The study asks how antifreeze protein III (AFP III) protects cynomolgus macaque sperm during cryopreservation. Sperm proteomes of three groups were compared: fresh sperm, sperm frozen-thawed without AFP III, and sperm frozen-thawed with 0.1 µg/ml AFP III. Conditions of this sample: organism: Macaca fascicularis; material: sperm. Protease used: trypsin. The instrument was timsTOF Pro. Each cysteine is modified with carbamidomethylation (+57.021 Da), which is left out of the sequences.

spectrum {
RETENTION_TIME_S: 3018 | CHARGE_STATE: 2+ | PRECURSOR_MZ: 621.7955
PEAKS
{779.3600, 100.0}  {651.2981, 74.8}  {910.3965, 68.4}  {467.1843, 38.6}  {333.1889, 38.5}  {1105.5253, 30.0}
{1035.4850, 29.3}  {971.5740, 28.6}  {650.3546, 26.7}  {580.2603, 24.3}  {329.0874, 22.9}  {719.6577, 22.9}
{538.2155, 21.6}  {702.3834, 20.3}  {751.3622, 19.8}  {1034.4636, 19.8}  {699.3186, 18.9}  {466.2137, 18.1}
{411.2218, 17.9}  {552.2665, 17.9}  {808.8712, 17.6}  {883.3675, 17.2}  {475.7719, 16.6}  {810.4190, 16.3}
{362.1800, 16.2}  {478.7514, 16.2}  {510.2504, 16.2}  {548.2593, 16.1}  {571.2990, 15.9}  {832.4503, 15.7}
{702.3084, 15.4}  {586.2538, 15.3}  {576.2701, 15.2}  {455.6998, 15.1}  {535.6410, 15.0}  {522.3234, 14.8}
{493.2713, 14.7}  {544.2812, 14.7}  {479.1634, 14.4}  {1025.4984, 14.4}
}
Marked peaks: 333.1889 y2+; 1105.5253 y9+; 467.1843 b4+; 580.2603 b5+; 651.2981 b6+; 779.3600 b7+; 910.3965 b8+; 455.6998 b8++; 751.3622 a7+
Candidates, best first:
1. HAEELAQMWK (95%)
PTMs: none
Formula: C55H83N15O16S
Matched intensity: 42%
Cleavages seen: 6 of 9